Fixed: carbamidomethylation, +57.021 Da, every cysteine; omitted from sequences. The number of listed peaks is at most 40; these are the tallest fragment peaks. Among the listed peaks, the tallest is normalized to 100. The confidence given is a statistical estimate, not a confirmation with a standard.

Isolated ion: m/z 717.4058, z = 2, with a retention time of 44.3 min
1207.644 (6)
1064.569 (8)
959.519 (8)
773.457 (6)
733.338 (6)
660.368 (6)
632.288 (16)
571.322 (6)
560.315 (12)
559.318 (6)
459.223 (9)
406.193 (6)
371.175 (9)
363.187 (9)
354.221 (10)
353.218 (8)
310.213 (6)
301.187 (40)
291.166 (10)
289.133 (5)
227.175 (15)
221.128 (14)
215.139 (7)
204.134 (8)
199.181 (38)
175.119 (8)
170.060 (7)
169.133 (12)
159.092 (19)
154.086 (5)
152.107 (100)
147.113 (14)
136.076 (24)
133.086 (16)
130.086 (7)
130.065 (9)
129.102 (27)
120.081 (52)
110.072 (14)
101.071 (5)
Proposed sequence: LITFFDK[Crotonyl]SLPGK
P(correct): 0.90
Modified residues: crotonylation on K7
Formula: C70H108N14O18
Monoisotopic mass: 1432.7966 Da
Explained intensity: 39%
Protein match: Lipid A 1-diphosphate synthase (lpxT, P76445)
Organism: Escherichia coli
Measured neutral mass: 1432.797 Da
Order not shown by the fragments: T3-F4, F5-L9
Fragment matches: immonium F at 120.081, y3 at 301.187, a2 at 199.181, y1-H2O at 129.102, b2 at 227.175, y1 at 147.113, internal-FDK[Crotonyl] at 459.223, y2 at 204.134, y8 at 959.519, y1-NH3 at 130.086, y10 at 1207.644, b3-H2O at 310.213

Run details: This sample is of Escherichia coli origin. Conditions of this sample: material: whole-cell protein; genotype: wild type; extract: crotonyl-lysine peptide enrichment. Proteins were cut into peptides with trypsin. MS instrument: Q Exactive | fragmentation: HCD.